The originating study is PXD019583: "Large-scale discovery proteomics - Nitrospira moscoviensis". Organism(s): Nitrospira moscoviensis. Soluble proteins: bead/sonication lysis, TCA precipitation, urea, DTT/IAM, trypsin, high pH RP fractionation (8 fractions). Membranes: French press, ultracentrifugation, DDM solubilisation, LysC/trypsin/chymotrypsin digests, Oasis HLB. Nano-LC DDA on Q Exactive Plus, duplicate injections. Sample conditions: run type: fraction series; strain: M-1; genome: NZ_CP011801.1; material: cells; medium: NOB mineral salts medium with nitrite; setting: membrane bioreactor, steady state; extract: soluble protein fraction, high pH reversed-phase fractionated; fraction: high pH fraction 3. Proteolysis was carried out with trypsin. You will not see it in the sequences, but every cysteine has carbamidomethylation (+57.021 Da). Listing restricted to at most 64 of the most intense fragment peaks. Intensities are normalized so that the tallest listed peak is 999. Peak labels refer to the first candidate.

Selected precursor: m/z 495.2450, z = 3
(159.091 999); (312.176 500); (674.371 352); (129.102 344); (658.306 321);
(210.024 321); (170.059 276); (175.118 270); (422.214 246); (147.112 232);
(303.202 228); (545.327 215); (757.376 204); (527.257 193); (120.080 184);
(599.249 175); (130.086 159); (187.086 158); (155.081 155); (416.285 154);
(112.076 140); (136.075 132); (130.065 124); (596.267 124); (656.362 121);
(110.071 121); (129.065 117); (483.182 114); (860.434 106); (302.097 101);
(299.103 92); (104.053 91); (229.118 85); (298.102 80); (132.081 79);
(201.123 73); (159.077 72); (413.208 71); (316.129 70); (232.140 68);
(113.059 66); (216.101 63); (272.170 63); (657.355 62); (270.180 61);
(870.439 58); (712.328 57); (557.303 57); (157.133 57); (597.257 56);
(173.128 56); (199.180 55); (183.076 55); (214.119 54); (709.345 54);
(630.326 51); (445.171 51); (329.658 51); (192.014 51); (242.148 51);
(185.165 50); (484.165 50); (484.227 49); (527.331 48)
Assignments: 658.306 [y6], 175.118 [y1], 757.376 [y7], 596.267 [b6-18], 110.071 [Imm-H], 483.182 [b5-18], 104.053 [Imm-M], 298.102 [b3-17], 232.140 [y2], 183.076 [b2-17], 709.345 [b7-18], 329.658 [y6(2+)], 484.165 [b5-17]
Best match: QADADLLVMGTHGR (90%)
Modified residues: none
Elemental formula: C61H102N20O21S
Theoretical neutral mass: 1482.7249 Da
Explained intensity: 18%
Bond coverage: 4 of 13
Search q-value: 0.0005
Protein: Putative Universal stress protein (NITMOv2_3828, A0A0K2GHW2)
Position in protein: 255-268
Observed mass: 1482.713 Da
Stretches of unproven order: Q1-L7, M9-H12